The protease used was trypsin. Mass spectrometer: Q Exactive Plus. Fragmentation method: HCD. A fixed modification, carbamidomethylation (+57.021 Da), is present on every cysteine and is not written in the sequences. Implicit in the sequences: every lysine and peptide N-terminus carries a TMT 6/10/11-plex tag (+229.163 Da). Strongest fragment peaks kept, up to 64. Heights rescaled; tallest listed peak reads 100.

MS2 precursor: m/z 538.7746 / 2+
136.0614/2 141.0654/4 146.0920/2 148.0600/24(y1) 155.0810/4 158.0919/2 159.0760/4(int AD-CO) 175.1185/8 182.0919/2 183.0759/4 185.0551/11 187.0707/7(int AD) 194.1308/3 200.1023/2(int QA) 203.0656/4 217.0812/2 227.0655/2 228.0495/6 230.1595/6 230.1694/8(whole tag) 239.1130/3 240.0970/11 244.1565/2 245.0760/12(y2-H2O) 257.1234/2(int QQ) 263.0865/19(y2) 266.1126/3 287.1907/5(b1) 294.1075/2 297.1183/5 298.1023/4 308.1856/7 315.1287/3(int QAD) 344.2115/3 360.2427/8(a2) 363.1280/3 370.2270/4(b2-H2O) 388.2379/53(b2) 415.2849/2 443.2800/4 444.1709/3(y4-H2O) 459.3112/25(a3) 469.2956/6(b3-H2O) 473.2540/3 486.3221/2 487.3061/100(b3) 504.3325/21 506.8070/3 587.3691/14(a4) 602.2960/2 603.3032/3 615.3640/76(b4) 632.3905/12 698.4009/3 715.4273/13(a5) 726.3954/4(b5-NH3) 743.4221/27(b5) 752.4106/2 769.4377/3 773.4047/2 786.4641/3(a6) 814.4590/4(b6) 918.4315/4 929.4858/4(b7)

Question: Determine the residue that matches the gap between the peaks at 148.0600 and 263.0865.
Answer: A difference of 115.0265 is observed; it matches aspartate (D), residue mass 115.0269.

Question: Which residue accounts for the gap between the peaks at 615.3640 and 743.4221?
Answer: The observed gap, 128.0581, agrees with the residue mass of glutamine (Q), 128.0586.

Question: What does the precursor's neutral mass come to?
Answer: 1075.535 Da, from (m/z − 1.00728) × 2.

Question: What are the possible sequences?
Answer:
- GTVQQADE, 99%